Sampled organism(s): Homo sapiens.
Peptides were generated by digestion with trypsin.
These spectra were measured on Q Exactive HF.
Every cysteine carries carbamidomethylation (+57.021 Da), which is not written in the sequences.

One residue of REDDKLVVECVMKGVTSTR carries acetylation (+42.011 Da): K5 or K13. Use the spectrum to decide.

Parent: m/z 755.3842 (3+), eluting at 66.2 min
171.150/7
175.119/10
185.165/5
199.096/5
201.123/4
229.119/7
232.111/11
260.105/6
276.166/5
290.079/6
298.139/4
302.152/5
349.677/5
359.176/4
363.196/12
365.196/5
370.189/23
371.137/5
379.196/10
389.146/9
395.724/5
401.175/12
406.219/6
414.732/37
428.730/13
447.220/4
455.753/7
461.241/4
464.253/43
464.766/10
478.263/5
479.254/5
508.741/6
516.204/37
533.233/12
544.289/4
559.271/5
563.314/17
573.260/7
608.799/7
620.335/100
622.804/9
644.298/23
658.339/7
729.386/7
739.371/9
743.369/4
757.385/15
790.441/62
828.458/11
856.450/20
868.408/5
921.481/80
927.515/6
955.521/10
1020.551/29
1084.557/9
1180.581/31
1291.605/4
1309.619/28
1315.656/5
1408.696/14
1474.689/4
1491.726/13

Looking at y7 at 790.441, y8 at 921.481 and y10 at 1180.581, the match is with K13, not with K5. The modification is located at K13, i.e. REDDKLVVECVMK[Acetyl]GVTSTR.

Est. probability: 99%
Identified fragments: 175.119 [y1], 201.123 [int VT], 229.119 [int VE], 232.111 [int CV-28], 260.105 [int CV], 276.166 [y2], 290.079 [int EC], 302.152 [int MK[Acetyl]], 359.176 [int MK[Acetyl]G], 363.196 [y3], 370.189 [b6-18(2+)], 371.137 [int VEC-18], 379.196 [b6(2+)], 389.146 [int VEC], 395.724 [y7(2+)], 401.175 [b3], 428.730 [b7(2+)], 447.220 [y4-17], 461.241 [y8(2+)], 478.263 [b8(2+)], 516.204 [b4], 563.314 [y5], 620.335 [y6], 622.804 [b10(2+)], 644.298 [b5], 729.386 [a6], 739.371 [b6-18], 757.385 [b6], 790.441 [y7], 828.458 [a7], 856.450 [b7], 921.481 [y8], 955.521 [b8], 1020.551 [y9], 1084.557 [b9], 1180.581 [y10], 1291.605 [y11-18], 1309.619 [y11], 1408.696 [y12], 1474.689 [b12]